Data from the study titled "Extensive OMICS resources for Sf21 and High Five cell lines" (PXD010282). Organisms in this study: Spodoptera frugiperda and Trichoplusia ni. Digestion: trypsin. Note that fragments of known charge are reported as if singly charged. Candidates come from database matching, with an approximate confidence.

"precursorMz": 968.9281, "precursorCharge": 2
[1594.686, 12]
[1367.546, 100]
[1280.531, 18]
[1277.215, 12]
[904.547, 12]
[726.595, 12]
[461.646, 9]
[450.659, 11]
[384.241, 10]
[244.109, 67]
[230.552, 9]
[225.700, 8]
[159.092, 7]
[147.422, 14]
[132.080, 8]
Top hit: GWVNISNEDC(+57.02)SDLHYK
Reliability: strong, 90%
Alternatives: nothing close
Modifications: carbamidomethylation on C10
Precursor error: -0.2 ppm
Intensity explained: 66%
Backbone bonds with an ion: 4 of 15
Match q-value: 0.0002
Measured neutral mass: 1935.842 Da
Fragment matches:
y10 1280.531
y11 1367.546
y13 1594.686
b2 244.109
imm W 159.092